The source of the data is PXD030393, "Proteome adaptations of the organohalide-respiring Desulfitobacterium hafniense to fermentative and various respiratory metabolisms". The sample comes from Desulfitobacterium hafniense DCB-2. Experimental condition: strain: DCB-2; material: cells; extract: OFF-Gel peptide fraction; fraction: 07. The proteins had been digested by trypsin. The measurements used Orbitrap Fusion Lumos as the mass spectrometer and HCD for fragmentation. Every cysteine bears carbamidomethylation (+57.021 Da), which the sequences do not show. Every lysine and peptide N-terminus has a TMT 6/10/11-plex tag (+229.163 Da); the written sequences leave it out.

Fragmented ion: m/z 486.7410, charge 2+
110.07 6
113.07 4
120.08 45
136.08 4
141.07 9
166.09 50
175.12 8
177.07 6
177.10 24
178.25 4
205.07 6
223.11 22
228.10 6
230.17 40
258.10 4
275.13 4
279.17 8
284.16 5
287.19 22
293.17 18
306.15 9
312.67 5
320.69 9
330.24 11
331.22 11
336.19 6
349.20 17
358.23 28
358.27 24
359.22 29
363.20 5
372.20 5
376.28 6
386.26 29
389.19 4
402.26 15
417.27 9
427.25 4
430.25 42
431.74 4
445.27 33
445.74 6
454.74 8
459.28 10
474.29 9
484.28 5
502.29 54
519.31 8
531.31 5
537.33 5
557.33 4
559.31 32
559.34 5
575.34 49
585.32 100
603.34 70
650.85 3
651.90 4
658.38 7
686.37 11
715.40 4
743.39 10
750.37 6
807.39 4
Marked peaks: y(1) 166.09; y(2) 223.11; b(1) 287.19; b(2) 358.23; b(3) 445.27; b(4) 502.29; b(5) 603.34; b(6) 750.37; b(7) 807.39; y(3)-CH4SO 306.15; b(3)-H2O 427.25; b(4)-H2O 484.28; b(5)-H2O 585.32; b(6)-CH4SO 686.37; b(7)-CH4SO 743.39; a(2) 330.24; a(3) 417.27; a(4) 474.29; a(5) 575.34; p-CH4SO++ 454.74; int M[Oxidation]G-CO 177.07; int M[Oxidation]G 205.07; F immonium 120.08; tag ion 230.17
Call: GASGTM[Oxidation]GF
Certainty: secure
Alternative assignments: none close
Formula: C38[13C]4H66N9[15N]O14S | Bond coverage: 7 of 7 | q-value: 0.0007 | From protein: Chemotaxis protein CheA (Dhaf_4155, B8FTS1) | Location: 60-67